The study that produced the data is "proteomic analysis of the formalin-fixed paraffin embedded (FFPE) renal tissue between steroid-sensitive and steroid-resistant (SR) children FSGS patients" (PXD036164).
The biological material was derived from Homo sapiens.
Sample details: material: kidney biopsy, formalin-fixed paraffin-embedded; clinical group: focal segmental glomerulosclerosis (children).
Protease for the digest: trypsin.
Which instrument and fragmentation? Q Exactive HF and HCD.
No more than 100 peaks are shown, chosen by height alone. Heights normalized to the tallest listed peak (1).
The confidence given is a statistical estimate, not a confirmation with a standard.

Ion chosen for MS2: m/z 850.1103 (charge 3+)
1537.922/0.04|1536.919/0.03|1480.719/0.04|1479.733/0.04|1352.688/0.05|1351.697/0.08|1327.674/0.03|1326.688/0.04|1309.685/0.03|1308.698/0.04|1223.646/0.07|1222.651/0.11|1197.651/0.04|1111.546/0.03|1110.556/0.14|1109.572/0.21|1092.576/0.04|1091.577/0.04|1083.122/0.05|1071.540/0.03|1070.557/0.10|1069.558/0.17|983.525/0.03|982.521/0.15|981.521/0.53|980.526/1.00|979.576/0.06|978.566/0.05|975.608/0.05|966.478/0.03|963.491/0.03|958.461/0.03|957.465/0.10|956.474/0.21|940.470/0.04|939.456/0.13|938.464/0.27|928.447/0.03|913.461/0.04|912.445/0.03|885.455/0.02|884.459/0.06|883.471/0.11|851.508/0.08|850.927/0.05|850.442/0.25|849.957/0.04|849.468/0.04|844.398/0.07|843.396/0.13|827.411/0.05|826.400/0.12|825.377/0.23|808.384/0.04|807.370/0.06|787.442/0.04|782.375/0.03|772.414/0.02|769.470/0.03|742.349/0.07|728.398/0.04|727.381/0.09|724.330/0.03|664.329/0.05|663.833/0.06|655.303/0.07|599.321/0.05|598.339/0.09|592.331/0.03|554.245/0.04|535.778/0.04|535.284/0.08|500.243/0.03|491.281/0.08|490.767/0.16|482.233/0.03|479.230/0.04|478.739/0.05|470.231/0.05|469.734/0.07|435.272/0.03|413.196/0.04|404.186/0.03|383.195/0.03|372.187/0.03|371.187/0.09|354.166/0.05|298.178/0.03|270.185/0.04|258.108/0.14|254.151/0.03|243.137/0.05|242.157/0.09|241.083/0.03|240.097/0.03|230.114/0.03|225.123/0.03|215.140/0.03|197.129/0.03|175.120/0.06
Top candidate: [Carbamidomethyl]-VPGDQTSTIIQELEPGVEYFIR - 45%; else VPGD[Carbamidomethyl]QTSTIIQELEPGVEYFIR - 40%; else something unlisted - 15%
Protein match: Tenascin (TNC, P24821)
Location: 670-691
Explained peaks (first sequence):
y1	175.120
int. TI-H2O	197.129
int. TI	215.140
int. EL-H2O	225.123
int. QT	230.114
int. QE-H2O	240.097
int. EL	243.137
b2	254.151
int. QE	258.108
int. EPGV	383.195
y3	435.272
y8^2+	490.767
y4	598.339
b6	655.303
b7-H2O	724.330
y5	727.381
b7	742.349
b8-H2O	825.377
b8	843.396
b8 isotope	844.398
y7	883.471
b9-H2O	938.464
b9	956.474
y8-NH3	963.491
y8	980.526
y8 isotope	981.521
y8 2nd isotope	982.521
y8 3rd isotope	983.525
b10	1069.558
b10 isotope	1070.557
y9	1109.572
y19-H2O^2+	1110.556
y10	1222.651
y10 isotope	1223.646
y11	1351.697
y12	1479.733